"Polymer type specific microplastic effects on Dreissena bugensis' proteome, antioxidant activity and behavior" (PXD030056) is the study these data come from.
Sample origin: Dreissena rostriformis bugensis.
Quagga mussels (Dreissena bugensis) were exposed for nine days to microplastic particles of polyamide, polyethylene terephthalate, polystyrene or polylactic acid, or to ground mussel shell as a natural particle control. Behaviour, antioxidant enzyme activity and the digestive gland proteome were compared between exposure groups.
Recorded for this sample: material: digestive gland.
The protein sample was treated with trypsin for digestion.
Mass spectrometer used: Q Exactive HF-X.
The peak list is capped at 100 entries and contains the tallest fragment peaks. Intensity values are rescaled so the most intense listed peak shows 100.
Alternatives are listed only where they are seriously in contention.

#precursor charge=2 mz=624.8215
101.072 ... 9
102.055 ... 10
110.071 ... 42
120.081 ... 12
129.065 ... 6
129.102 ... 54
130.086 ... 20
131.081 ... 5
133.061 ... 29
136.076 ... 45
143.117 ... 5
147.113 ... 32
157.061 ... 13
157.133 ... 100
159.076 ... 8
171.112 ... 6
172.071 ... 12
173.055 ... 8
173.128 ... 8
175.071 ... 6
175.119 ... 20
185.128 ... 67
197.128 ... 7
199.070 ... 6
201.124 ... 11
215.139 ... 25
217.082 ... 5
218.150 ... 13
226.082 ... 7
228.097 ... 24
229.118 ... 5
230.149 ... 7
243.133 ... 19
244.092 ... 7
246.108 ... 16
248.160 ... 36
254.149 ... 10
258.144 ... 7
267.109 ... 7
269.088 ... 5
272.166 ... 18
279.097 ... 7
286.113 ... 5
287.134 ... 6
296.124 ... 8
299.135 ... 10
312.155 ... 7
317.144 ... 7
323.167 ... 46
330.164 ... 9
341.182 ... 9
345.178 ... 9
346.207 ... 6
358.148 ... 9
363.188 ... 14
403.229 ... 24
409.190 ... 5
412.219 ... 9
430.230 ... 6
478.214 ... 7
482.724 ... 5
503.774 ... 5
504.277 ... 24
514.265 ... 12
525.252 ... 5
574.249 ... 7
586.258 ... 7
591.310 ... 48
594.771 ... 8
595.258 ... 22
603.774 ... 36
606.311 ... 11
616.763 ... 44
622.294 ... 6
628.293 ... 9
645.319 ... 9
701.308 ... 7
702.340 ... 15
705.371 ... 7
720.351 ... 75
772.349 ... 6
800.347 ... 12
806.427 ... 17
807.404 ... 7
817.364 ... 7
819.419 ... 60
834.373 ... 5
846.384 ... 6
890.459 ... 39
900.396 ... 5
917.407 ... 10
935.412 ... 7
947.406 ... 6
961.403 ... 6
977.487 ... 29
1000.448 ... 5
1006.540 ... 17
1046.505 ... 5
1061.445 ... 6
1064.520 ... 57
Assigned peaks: {"immonium Q": 101.072, "immonium E": 102.055, "y(1)-H2O": 129.102, "y(1)-NH3": 130.086, "int(SA-CO)": 131.081, "int(AV-CO)": 143.117, "y(1)": 147.113, "int(SS-H2O)": 157.061, "a(2)": 157.133, "int(SA)": 159.076, "int(AV)": 171.112, "int(SS)": 175.071, "b(2)": 185.128, "int(ES-H2O)": 199.070, "y(2)-NH3": 201.124, "int(ES)": 217.082, "y(2)": 218.150, "int(SSA-H2O)": 228.097, "int(VE)": 229.118, "int(SSA)": 246.108, "b(3)-H2O": 254.149, "int(SAV)": 258.144, "int(TGQ)": 287.134, "b(4)-H2O": 341.182, "int(SSAV)": 345.178, "y(3)": 346.207, "y(4)": 403.229, "b(5)-H2O": 412.219, "b(5)": 430.230, "y(5)": 504.277, "y(6)": 591.310, "y(7)-H2O": 702.340, "y(7)": 720.351, "y(8)": 819.419, "y(9)": 890.459, "y(10)": 977.487, "y(11)-H2O": 1046.505, "y(11)": 1064.520}
Candidate: ALSSAVESTGQAK
ID confidence: very high, 99%
Mods: none | Elemental formula: C51H89N15O21 | Calculated mass: 1247.6357 Da | Precursor mass error: -5.8 ppm | Intensity explained: 52% | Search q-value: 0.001 | Protein match: Major vault protein (DPMN_006608, A0A9D4MVN2) | Measured neutral mass: 1247.628 Da | Specificity: one end was not made by the enzyme